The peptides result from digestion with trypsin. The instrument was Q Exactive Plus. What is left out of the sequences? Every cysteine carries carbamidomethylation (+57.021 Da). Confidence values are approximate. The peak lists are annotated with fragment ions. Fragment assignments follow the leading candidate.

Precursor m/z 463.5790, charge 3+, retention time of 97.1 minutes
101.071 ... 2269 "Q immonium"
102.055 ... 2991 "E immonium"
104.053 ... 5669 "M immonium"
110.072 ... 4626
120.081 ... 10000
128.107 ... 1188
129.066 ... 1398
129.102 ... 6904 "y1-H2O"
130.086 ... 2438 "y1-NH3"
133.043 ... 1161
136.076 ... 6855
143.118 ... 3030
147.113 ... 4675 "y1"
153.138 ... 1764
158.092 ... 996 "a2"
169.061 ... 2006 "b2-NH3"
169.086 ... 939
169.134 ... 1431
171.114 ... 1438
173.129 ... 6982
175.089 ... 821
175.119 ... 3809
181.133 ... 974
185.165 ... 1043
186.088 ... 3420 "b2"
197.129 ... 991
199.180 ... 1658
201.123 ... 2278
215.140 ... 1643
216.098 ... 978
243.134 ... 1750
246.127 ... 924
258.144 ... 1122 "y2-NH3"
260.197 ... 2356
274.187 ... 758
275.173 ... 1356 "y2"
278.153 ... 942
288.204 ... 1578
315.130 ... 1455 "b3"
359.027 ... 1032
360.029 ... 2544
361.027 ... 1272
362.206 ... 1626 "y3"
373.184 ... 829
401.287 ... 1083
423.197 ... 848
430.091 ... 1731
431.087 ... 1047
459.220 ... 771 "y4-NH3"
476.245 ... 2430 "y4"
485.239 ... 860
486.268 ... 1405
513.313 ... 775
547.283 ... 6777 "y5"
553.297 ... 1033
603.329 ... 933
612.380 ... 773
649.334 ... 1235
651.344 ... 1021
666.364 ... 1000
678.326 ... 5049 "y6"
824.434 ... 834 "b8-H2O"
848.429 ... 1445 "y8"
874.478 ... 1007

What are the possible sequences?
1) GQELIGLMANSQK (99%)

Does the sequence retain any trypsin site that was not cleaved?
Zero missed sites.

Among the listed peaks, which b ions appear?
b2 and b3.

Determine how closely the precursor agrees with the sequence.
The error is +1.6 ppm relative to the theoretical m/z of 463.5783.